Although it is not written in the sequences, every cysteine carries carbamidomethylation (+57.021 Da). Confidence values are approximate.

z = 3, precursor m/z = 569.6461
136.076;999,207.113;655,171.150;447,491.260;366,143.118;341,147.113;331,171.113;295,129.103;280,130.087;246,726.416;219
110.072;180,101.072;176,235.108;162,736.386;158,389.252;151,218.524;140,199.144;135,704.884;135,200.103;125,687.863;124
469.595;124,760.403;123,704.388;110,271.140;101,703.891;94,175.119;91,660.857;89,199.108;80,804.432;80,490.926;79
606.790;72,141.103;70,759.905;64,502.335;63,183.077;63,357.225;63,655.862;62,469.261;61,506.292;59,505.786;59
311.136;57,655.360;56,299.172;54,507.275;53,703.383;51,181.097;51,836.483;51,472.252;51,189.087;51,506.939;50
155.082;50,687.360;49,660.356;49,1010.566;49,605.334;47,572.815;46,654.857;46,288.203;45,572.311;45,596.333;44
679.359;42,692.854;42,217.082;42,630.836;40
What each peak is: y1 (147.113); y2 (389.252); y3 (502.335); y7 (1010.566); y7++ (505.786); y9++ (605.334); y11++ (704.884); y13++ (804.432); b2 (171.113); b3 (299.172); y1-H2O (129.103); y1-NH3 (130.087); y9-H2O++ (596.333); y10-H2O++ (660.356); y10-NH3++ (660.857); y12-H2O++ (759.905); y12-NH3++ (760.403); b7-H2O (679.359); a2 (143.118); int(AQA) (271.140); Q immonium (101.072); H immonium (110.072); y7++ isotope (506.292)
Interpretation: VAQAQAQHELEIK(+114.04)K
Conf.: confident
Close rivals: none close
Molecular formula: C73H123N23O24
Theoretical neutral mass: 1705.9111 Da
Precursor mass error: +3.1 ppm
Backbone bonds with an ion: 8 of 13
From protein: Centrosomal protein of 131 kDa (CEP131, Q9UPN4)
Residues: 666-679
Organism: Homo sapiens

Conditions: The origin of the sample is Homo sapiens. The sample: strain: U2OS; material: cells; treatment: MG132 (proteasome inhibitor); dose: 10 µM; time: 4 h; medium: DMEM with 10% fetal bovine serum; extract: diGly (K-ε-GG) antibody enrichment; fraction: pool P1. The enzyme used for digestion was trypsin. How were the spectra acquired? On Q Exactive, using HCD.